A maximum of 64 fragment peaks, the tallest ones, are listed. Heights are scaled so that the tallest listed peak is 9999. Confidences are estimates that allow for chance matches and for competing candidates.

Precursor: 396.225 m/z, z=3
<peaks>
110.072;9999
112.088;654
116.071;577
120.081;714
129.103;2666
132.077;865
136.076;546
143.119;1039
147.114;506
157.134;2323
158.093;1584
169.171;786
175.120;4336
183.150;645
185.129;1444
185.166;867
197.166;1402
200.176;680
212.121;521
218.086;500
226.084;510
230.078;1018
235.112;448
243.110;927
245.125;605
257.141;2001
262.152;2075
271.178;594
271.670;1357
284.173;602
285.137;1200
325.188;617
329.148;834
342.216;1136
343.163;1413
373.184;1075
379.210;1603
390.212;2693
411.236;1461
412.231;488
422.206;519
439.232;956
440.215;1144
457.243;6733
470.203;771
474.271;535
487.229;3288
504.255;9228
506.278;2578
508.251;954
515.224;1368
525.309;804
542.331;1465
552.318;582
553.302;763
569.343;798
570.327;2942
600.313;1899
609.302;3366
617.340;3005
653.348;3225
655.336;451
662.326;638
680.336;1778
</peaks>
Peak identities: y1 +R 175.120 | y2 +S 262.152 | y3 +Q 390.212 | y4 +N 504.255 | y5 +L 617.340 | b3 +KVN 342.216 | b4 +D 457.243 | b5 +I 570.327 | y1-NH3 158.093 | y2-NH3 245.125 | y3-NH3 373.184 | y4-NH3 487.229 | y5-NH3 600.313 | b3-NH3 325.188 | b4-H2O 439.232 | b4-NH3 440.215 | b5-H2O 552.318 | b5-NH3 553.302 | a2 200.176 | a5 542.331 | int(ND) 230.078 | int(NQ) 243.110 | int(VND) 329.148 | int(NDI) 343.163 | immonium R-NH3 112.088
Top candidate: KVNDILNQSR
Confidence in the match: very high, 99%
Other candidates: nothing close
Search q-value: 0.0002
Protein: ATP synthase subunit 4 (ATP4, Q59ZE0)
Location: 112-121
Residues the ladder does not order: K1-N3
Probable co-eluting peptide: LATEGFR [z=2] - b2 185.129 | y3 379.210 | y4 508.251 | y5 609.302 | y6 680.336

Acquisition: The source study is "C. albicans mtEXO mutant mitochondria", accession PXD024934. The biological source of the sample is Candida albicans. The study examines how loss of the main mitochondrial RNA-degrading complex (mtEXO) changes the mitochondrial proteome of Candida albicans. Proteins from mitochondria isolated from mutant and control strains were compared by LC-MS/MS. Sample conditions: material: isolated mitochondria; extract: FASP trypsin digest. Cleavage enzyme: trypsin. Spectra were recorded on LTQ Orbitrap Elite using HCD fragmentation.